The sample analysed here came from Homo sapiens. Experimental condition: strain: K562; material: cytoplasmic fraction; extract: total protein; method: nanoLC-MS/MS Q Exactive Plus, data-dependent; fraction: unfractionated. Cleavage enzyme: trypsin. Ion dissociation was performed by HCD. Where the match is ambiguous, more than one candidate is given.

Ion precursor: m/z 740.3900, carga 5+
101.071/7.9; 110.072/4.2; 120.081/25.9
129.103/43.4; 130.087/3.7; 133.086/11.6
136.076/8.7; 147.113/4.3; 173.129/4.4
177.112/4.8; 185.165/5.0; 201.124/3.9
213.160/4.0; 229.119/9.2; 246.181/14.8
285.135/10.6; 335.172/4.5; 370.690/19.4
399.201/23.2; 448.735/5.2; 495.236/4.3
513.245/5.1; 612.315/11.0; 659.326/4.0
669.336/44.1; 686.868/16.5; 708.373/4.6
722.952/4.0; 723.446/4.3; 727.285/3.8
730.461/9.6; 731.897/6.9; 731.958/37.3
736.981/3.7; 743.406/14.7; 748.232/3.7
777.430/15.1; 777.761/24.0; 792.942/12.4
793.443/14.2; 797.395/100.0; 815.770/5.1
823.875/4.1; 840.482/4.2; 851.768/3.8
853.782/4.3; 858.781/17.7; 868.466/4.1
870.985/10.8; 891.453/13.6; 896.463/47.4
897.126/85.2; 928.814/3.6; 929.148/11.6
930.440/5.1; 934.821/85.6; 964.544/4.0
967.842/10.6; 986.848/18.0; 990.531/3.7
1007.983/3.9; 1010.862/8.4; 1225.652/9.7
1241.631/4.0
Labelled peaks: 147.11 -> y1; 246.18 -> y2; 964.54 -> y8; 1225.65 -> y10; 686.87 -> y11^2; 743.41 -> y12^2; 792.94 -> y13^2; 870.99 -> y15^2; 777.43 -> y20^3; 815.77 -> y21^3; 858.78 -> y22^3; 897.13 -> y23^3; 934.82 -> y24^3; 967.84 -> y25^3; 986.85 -> y26^3; 285.14 -> b2; 513.25 -> b4; 612.32 -> b5; 669.34 -> b6; 335.17 -> b6^2; 370.69 -> b7^2; 797.40 -> b8; 399.20 -> b8^2; 896.46 -> b9; 448.74 -> b9^2; 1007.98 -> b19^2; 129.10 -> y1-H2O; 130.09 -> y1-NH3; 495.24 -> b4-H2O; 868.47 -> a9; 736.98 -> precursor-NH3^5; 185.17 -> internal-VI-CO; 201.12 -> internal-ID-CO; 213.16 -> internal-VI; 229.12 -> internal-ID; 110.07 -> imm(H); 120.08 -> imm(F); 136.08 -> imm(Y); 777.76 -> y20^3 13C; 793.44 -> y13^2 13C
Leading candidate: HFIDVGAGVIDEDYRGNVGVVLFNFGKEKFEVK
P(correct): 99%
Theoretical neutral mass: 3696.8940 Da
Backbone bonds with an ion: 20 of 32